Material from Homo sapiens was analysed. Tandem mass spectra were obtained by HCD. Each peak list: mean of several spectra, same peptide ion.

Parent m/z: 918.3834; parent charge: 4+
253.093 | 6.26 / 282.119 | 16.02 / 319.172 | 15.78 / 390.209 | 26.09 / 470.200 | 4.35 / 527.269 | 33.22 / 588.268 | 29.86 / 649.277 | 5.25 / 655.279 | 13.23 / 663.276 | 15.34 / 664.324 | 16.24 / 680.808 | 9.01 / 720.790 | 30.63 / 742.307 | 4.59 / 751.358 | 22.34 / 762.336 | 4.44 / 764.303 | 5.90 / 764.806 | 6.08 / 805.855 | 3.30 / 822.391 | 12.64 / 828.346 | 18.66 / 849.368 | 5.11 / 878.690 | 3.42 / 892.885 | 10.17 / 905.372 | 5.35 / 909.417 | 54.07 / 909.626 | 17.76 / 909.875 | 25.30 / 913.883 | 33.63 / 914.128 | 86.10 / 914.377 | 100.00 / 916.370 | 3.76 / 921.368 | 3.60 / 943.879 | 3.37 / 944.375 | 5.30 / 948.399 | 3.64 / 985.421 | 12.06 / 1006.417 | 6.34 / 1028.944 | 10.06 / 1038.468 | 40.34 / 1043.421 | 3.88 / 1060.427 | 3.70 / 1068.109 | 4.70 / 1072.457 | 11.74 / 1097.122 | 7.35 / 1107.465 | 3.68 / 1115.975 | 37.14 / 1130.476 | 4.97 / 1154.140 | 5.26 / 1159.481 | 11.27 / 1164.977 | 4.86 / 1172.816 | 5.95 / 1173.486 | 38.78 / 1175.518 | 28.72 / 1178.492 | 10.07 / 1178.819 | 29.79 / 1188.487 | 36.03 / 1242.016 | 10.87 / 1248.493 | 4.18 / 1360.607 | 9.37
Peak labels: 319.172 [y3 +SGR]; 390.209 [y4 +A]; 527.269 [y5 +H]; 664.324 [y6 +H]; 751.358 [y7 +S]; 822.391 [y8 +A]; 909.417 [y9 +S]; 1038.468 [y10 +E]; 1175.518 [y11 +H]; 588.268 [y11²⁺]; 1360.607 [y13 +GQ]; 680.808 [y13²⁺]; 762.336 [y14²⁺ +Y]; 805.855 [y15²⁺ +S]; 849.368 [y16²⁺ +S]; 892.885 [y17²⁺ +S]; 985.421 [y19²⁺ +GQ]; 1028.944 [y20²⁺ +S]; 1072.457 [y21²⁺ +S]; 1115.975 [y22²⁺ +S]; 1173.486 [y23²⁺ +D]; 1242.016 [y24²⁺ +H]; 828.346 [y24³⁺]; 1130.476 [y34³⁺]; 1159.481 [y35³⁺ +S]; 1178.492 [y36³⁺ +G]; 282.119 [b3 +HGS]; 470.200 [b5 +TS]; 655.279 [b7 +GQ]; 742.307 [b8 +S]; 916.370 [b10 +SS]; 1060.427 [b12 +SG]; 1188.487 [b13 +Q]; 663.276 [b14²⁺ +H]; 720.790 [b15²⁺ +D]; 764.303 [b16²⁺ +S]; 943.879 [b20²⁺]; 1248.493 [b26²⁺]; 921.368 [b28³⁺ +HE]; 948.399 [y18-NH3²⁺]; 1107.465 [y22-NH3²⁺]; 1164.977 [y23-NH3²⁺]; 913.883 [precursor-H2O⁴⁺]; 914.128 [precursor-NH3⁴⁺]; 253.093 [internal-HD]; 764.806 [b16²⁺ M+1]; 914.377 [precursor-NH3⁴⁺ M+1]; 944.375 [b20²⁺ M+1]; 1178.819 [y36³⁺ M+1]
What it could be:
1. HGSTSGQSSSSGQHDSSSGQSSSYGQHESASHHASGR [99%]
Modifications: none | Theoretical neutral mass: 3669.5045 Da | Intensity explained: 91% | Cleavages seen: 28 of 36